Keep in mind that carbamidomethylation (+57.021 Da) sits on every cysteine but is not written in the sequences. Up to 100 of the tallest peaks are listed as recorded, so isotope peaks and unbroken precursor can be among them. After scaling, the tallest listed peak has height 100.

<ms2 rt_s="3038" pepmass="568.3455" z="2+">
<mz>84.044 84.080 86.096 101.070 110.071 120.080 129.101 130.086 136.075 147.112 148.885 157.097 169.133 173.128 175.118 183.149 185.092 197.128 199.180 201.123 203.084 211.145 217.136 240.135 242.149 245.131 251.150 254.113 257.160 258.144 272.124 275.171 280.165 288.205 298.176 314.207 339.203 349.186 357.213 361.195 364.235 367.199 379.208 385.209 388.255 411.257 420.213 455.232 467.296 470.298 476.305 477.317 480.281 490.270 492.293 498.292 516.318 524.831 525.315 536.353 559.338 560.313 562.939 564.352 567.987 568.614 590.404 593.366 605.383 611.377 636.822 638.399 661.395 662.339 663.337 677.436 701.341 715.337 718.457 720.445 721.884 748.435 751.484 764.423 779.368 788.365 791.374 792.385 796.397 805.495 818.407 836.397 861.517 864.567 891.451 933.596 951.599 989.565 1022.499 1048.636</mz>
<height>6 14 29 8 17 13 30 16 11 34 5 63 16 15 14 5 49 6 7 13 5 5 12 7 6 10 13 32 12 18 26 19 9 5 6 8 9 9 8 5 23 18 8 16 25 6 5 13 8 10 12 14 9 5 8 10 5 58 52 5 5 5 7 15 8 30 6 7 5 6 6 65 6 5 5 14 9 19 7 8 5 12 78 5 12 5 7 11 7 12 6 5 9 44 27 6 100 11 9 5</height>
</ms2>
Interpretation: SPSLLLHLQK - 0.99
Mods: none | Molecular formula: C52H90N14O14 | Theoretical neutral mass: 1134.6761 Da | Error: +0.3 ppm | Share of listed intensity explained: 71% | Bonds covered: 9 of 9 | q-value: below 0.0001 | Taxon: Toxoplasma gondii | Residues whose order the peaks leave open: none
Peak annotations:
m/z 147.11: y1
m/z 275.17: y2
m/z 388.26: y3
m/z 525.32: y4
m/z 638.40: y5
m/z 751.48: y6
m/z 864.57: y7
m/z 951.60: y8
m/z 476.31: y8^2
m/z 524.83: y9^2
m/z 185.09: b2
m/z 272.12: b3
m/z 385.21: b4
m/z 498.29: b5
m/z 611.38: b6
m/z 748.44: b7
m/z 861.52: b8
m/z 129.10: y1-H2O
m/z 130.09: y1-NH3
m/z 257.16: y2-H2O
m/z 258.14: y2-NH3
m/z 933.60: y8-H2O
m/z 467.30: y8-H2O^2
m/z 516.32: y9-NH3^2
m/z 254.11: b3-H2O
m/z 367.20: b4-H2O
m/z 480.28: b5-H2O
m/z 593.37: b6-H2O
m/z 157.10: a2
m/z 357.21: a4
m/z 470.30: a5
m/z 720.45: a7
m/z 559.34: precursor-H2O^2
m/z 173.13: SL-CO internal
m/z 201.12: SL internal
m/z 242.15: LQ internal
m/z 251.15: LH internal
m/z 280.17: PSL-H2O internal
m/z 298.18: PSL internal
m/z 314.21: SLL internal
m/z 364.24: LLH internal
m/z 379.21: HLQ internal
m/z 411.26: PSLL internal
m/z 477.32: LLLH internal
m/z 492.29: LHLQ internal
m/z 84.04: Q-NH3 immonium
m/z 84.08: K-NH3 immonium
m/z 86.10: L/I immonium
m/z 101.07: Q immonium
m/z 110.07: H immonium

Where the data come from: Sample source (organism): Toxoplasma gondii ME49. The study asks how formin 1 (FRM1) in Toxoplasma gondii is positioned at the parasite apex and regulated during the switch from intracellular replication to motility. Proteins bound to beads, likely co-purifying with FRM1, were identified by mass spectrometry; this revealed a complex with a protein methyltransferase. Sample conditions: strain: ME49; extract: in-gel tryptic digest. The digestion used trypsin. Instrument = Orbitrap Eclipse.